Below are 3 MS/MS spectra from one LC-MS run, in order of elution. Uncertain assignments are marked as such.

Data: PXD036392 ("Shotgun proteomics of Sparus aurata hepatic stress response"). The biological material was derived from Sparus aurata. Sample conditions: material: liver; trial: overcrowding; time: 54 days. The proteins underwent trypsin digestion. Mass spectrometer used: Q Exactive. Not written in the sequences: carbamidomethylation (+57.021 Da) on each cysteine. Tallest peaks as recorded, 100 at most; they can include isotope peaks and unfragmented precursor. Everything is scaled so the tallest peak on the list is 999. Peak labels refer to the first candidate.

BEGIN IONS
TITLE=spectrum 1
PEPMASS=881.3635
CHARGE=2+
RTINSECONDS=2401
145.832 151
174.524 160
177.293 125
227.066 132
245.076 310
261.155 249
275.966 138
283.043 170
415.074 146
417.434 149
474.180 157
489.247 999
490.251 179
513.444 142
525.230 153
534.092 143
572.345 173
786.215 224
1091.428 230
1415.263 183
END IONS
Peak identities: 261.155 y2 | 489.247 y4 | 1091.428 y9 | 245.076 b2 | 227.066 b2-18 | 525.230 b5-18 | 490.251 y4 isotope
Best match: EDLNAQDQDEDPMNK
Assignment confidence: high, 90%
Competing matches: none found
Matched intensity: 52% | Bond coverage: 4 of 14 | Residues the ladder does not order: E1-D2, L3-Q6, D7-D11, P12-M13, N14-K15

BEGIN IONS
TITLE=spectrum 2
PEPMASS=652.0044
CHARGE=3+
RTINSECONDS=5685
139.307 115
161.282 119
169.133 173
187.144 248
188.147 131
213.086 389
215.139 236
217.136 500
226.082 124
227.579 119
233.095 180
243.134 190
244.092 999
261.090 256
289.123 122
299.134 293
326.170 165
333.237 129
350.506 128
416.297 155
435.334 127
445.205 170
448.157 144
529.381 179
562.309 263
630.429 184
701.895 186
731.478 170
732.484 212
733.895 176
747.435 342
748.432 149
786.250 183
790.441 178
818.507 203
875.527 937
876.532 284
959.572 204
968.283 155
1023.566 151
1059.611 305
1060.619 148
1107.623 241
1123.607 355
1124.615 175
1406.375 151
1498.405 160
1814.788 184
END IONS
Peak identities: 416.297 y3 | 529.381 y4 | 630.429 y5 | 731.478 y6 | 818.507 y7 | 875.527 y8 | 1123.607 y10 | 562.309 y10(2+) | 733.895 y13(2+) | 790.441 y14(2+) | 244.092 b3 | 1059.611 y10-64 | 701.895 y13-64(2+) | 226.082 b3-18 | 876.532 y8 isotope | 1060.619 y10-64 isotope | 1124.615 y10 isotope
Best match: GGEMIETLTM(ox)GSTTLIRK
Assignment confidence: very high, 99%
Competing matches: none found
Matched intensity: 45% | Bond coverage: 10 of 17 | Residues the ladder does not order: G1-E3, E6-L8, T9-M10, I16-K18

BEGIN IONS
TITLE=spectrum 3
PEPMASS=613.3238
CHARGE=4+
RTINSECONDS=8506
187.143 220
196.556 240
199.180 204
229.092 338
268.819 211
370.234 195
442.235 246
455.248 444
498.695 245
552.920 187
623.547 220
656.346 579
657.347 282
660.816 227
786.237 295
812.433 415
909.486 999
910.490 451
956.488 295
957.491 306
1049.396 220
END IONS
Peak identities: 656.346 y6 | 812.433 y8 | 909.486 y9 | 455.248 y9(2+) | 956.488 b8 | 229.092 int. NN | 657.347 y6 isotope | 910.490 y9 isotope | 957.491 b8 isotope
Best match: KLIEDVEEMLNNLPGVTSVHGR
Assignment confidence: low, 60%
Competing matches: something unlisted, low, 40%